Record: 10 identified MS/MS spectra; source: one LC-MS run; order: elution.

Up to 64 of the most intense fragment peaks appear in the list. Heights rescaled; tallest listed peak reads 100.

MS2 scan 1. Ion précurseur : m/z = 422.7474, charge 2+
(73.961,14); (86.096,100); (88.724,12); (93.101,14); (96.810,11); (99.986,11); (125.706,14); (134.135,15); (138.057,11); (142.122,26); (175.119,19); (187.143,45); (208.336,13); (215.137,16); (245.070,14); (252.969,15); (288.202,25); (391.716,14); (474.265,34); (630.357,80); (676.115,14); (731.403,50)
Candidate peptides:
* LTGVGEIR (confidence 0.98)
Measured neutral mass: 843.480 Da
Fragment matches:
  175.119 y1
  288.202 y2
  474.265 y4
  630.357 y6
  731.403 y7
  215.137 b2
  187.143 a2
  86.096 imm(L/I)

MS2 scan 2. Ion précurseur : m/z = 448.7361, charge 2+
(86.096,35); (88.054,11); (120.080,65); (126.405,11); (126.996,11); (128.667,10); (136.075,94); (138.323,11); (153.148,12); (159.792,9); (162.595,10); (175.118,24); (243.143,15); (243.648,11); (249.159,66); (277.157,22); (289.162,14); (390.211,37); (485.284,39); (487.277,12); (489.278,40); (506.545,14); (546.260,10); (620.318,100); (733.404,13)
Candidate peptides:
* YLMVASGR (confidence 0.99)
Measured neutral mass: 895.458 Da
Fragment matches:
  175.118 y1
  390.211 y4
  489.278 y5
  620.318 y6
  733.404 y7
  277.157 b2
  249.159 a2
  86.096 imm(L/I)
  136.075 imm(Y)

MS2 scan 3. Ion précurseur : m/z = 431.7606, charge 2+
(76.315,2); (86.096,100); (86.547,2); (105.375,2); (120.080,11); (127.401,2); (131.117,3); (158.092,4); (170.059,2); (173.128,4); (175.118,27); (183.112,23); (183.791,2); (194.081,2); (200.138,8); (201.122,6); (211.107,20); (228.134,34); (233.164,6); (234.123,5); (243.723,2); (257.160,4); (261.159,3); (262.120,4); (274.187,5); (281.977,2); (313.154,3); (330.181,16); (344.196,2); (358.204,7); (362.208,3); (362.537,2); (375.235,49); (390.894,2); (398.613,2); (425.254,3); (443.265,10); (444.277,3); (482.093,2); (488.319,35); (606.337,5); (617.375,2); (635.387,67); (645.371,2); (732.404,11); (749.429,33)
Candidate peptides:
* LNFITVR (confidence 0.99)
Protein's organism: Arabidopsis thaliana | Measured neutral mass: 861.507 Da
Fragment matches:
  175.118 y1
  274.187 y2
  375.235 y3
  488.319 y4
  635.387 y5
  749.429 y6
  228.134 b2
  158.092 y1-NH3
  257.160 y2-NH3
  358.204 y3-NH3
  617.375 y5-H2O
  732.404 y6-NH3
  211.107 b2-NH3
  200.138 a2
  173.128 int(TV-CO)
  183.112 int(TV-H2O)
  201.122 int(TV)
  233.164 int(FI-CO)
  234.123 int(NF-CO)
  261.159 int(FI)
  262.120 int(NF)
  344.196 int(FIT-H2O)
  362.208 int(FIT)
  86.096 imm(L/I)
  120.080 imm(F)

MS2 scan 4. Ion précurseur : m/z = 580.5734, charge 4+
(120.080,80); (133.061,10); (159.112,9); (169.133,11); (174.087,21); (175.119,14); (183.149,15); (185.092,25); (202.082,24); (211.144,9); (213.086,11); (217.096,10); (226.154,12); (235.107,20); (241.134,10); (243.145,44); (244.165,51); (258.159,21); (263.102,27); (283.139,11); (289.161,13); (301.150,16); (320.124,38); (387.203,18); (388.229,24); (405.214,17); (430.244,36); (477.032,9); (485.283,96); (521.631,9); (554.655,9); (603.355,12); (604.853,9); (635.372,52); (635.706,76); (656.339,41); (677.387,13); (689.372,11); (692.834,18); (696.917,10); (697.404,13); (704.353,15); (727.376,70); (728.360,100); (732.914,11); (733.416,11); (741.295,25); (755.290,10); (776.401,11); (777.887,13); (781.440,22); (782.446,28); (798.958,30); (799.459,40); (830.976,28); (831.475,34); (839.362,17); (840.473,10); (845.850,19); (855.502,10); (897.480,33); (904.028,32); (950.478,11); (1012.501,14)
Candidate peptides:
* NSVDPPIGFALIRPPGHHAVPK (confidence 0.90)
Measured neutral mass: 2318.264 Da
Fragment matches:
  244.165 y2
  604.853 y11++
  696.917 y13++
  798.958 y15++
  855.502 y16++
  904.028 y17++
  635.372 y18+++
  202.082 b2
  301.150 b3
  226.154 y2-H2O
  283.139 b3-H2O
  174.087 a2
  120.080 imm(F)
  635.706 y18+++ 13C
  799.459 y15++ 13C

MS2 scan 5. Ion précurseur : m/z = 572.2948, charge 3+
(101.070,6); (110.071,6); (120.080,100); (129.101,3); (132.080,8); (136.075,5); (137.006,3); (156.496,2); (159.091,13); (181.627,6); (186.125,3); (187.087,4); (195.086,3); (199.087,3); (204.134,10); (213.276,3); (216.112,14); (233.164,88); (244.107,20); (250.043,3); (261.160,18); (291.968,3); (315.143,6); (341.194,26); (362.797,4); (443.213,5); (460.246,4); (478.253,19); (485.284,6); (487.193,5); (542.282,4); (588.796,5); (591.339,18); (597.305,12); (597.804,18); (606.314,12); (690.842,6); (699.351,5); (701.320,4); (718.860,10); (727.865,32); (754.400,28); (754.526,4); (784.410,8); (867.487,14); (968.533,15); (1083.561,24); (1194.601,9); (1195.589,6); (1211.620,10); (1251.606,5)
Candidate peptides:
* FLGWQDTLYLHHGK (confidence 0.99)
Measured neutral mass: 1713.863 Da
Fragment matches:
  204.134 y2
  341.194 y3
  478.253 y4
  591.339 y5
  754.400 y6
  867.487 y7
  968.533 y8
  1083.561 y9
  542.282 y9++
  1211.620 y10
  606.314 y10++
  699.351 y11++
  727.865 y12++
  784.410 y13++
  261.160 b2
  129.101 y1-H2O
  186.125 y2-H2O
  460.246 y4-H2O
  1194.601 y10-NH3
  597.305 y10-H2O++
  597.804 y10-NH3++
  690.842 y11-NH3++
  718.860 y12-H2O++
  233.164 a2
  216.112 int(GW-CO)
  244.107 int(GW)
  315.143 int(WQ)
  487.193 int(GWQD)
  101.070 imm(Q)
  110.071 imm(H)
  120.080 imm(F)
  136.075 imm(Y)
  159.091 imm(W)

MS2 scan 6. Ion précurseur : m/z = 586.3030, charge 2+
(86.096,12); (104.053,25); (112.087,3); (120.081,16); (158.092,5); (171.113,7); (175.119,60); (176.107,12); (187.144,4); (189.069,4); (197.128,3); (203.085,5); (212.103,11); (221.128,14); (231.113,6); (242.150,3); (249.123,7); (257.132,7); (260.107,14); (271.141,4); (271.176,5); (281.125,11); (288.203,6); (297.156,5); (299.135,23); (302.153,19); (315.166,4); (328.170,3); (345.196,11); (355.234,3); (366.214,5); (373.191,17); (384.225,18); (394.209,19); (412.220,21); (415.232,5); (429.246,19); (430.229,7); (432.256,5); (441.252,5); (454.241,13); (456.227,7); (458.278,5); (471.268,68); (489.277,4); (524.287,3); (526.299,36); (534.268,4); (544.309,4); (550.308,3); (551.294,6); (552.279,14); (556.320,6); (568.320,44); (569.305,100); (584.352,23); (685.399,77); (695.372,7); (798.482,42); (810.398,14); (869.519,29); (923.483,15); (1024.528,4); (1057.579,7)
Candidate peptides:
* FTLDASNYIK (confidence 0.90)
Protein's organism: Arabidopsis thaliana | Measured neutral mass: 1170.591 Da
Fragment matches:
  695.372 y6
  810.398 y7
  923.483 y8
  1024.528 y9
  249.123 b2
  231.113 b2-H2O
  221.128 a2
  86.096 imm(L/I)
  120.081 imm(F)
Likely co-fragmented peptide: LGMALTIPQAR, charge 2, m/z 585.84; its peaks: b2 171.113, y1 175.119, b3 302.153, b4 373.191, y4 471.268, y5 584.352, y6 685.399, y7 798.482, y8 869.519, y10 1057.579

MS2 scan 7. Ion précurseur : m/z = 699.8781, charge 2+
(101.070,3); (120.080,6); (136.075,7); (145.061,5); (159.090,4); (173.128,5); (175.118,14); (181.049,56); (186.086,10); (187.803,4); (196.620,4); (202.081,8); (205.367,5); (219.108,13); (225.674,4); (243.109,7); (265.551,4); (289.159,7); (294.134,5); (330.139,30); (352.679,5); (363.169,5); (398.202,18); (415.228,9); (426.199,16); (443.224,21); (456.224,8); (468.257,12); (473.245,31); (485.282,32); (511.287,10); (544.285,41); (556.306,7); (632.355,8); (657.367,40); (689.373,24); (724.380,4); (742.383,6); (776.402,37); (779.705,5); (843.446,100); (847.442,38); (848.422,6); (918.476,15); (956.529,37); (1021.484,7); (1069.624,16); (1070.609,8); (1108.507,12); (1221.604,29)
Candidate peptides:
* SGGQLIWIAPSGGR (confidence 0.99)
Measured neutral mass: 1397.742 Da
Fragment matches:
  175.118 y1
  289.159 y3
  473.245 y5
  544.285 y6
  657.367 y7
  843.446 y8
  956.529 y9
  1069.624 y10
  145.061 b2
  202.081 b3
  330.139 b4
  443.224 b5
  556.306 b6
  742.383 b7
  456.224 y5-NH3
  426.199 b5-NH3
  724.380 b7-H2O
  415.228 a5
  186.086 int(GQ)
  243.109 int(GGQ)
  468.257 int(WIAP)
  101.070 imm(Q)
  159.090 imm(W)

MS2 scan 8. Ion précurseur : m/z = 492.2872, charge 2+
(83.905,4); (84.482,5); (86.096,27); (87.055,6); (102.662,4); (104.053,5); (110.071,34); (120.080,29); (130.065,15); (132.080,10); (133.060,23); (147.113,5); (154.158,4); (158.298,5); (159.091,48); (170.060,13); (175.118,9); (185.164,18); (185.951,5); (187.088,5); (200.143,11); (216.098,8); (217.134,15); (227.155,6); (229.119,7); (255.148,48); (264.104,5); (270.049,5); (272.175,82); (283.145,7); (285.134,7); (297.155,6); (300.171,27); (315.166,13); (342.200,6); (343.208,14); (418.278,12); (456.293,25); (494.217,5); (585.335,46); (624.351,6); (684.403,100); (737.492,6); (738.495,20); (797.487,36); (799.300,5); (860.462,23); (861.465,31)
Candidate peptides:
* WLVELAPR (confidence 0.99)
Measured neutral mass: 982.560 Da
Fragment matches:
  175.118 y1
  272.175 y2
  343.208 y3
  456.293 y4
  585.335 y5
  684.403 y6
  797.487 y7
  300.171 b2
  255.148 y2-NH3
  229.119 int(VE)
  342.200 int(LVE)
  86.096 imm(L/I)
  159.091 imm(W)

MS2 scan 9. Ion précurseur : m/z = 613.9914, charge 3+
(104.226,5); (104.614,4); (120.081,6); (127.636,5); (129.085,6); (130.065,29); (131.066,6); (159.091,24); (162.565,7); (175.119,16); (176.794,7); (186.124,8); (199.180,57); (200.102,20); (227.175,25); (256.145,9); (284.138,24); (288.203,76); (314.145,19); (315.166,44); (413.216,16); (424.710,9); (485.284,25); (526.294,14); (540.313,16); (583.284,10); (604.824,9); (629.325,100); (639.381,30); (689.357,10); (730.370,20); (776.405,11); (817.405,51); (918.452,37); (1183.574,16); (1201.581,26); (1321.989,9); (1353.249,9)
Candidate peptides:
* LIAQNVPWTSTPEDIR (confidence 0.99)
Measured neutral mass: 1838.952 Da
Fragment matches:
  175.119 y1
  288.203 y2
  629.325 y5
  315.166 y5++
  730.370 y6
  817.405 y7
  918.452 y8
  1201.581 y10
  227.175 b2
  540.313 b5
  639.381 b6
  1183.574 y10-H2O
  199.180 a2
  200.102 int(AQ)
  256.145 int(PW-CO)
  284.138 int(PW)
  314.145 int(AQN)
  413.216 int(AQNV)
  159.091 imm(W)

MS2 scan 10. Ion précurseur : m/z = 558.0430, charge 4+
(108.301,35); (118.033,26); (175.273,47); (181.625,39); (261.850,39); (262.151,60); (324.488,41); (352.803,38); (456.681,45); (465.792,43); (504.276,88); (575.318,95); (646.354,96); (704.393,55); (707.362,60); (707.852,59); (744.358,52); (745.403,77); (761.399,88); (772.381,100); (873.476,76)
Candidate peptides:
* LPEGFEVVAQSAQGAVAALESR (confidence 0.90)
Protein's organism: Arabidopsis thaliana | Measured neutral mass: 2228.143 Da
Fragment matches:
  262.151 y2
  504.276 y4
  575.318 y5
  646.354 y6
  873.476 y9
  772.381 b7

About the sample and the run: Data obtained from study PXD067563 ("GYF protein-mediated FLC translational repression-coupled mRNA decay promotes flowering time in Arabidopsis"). Source organism: Arabidopsis thaliana. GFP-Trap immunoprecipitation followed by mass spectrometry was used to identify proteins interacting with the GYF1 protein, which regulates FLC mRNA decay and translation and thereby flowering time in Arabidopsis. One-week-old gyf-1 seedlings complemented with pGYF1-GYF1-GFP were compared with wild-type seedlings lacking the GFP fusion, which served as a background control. Experimental condition: material: seedlings; time: 1 week old; genotype: wild type; treatment: GFP-Trap pull-down; extract: GFP-Trap immunoprecipitate, on-bead digest. The proteins underwent trypsin digestion. The instrument in this experiment was Orbitrap Eclipse; ions were fragmented by HCD.